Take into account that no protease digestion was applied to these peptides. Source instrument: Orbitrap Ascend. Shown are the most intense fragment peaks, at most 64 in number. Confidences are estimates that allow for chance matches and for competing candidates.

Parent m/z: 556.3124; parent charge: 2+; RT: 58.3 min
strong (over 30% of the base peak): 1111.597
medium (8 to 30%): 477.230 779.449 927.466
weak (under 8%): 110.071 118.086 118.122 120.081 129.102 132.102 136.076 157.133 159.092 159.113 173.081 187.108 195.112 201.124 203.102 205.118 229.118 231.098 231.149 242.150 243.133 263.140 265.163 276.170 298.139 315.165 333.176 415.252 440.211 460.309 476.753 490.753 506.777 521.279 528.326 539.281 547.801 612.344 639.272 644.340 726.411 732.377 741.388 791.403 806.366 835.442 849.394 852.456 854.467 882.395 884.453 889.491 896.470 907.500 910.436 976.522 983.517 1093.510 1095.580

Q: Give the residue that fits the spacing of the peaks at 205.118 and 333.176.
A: Spacing 128.058 -> glutamine (Q), residue mass 128.059.

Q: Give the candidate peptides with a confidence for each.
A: KFKEFVQSV
Certainty: 0.99

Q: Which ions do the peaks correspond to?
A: y1 at 118.086; imm F at 120.081; y2-H2O at 187.108; y2 at 205.118; b2 at 276.170; y3-H2O at 315.165; y3 at 333.176; prec-NH3++ at 547.801; b6 at 779.449; b7-H2O at 889.491; b7 at 907.500; b8-H2O at 976.522; y8 at 983.517

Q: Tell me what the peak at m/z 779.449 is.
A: What appears at m/z 779.449 is b6, namely the first 6 residues (KFKEFV), charge 1+.

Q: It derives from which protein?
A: ADP-ribosylation factor-like protein 4D (ARL4D, P49703), residues 42 to 50.

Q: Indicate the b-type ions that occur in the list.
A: b2, b6 and b7.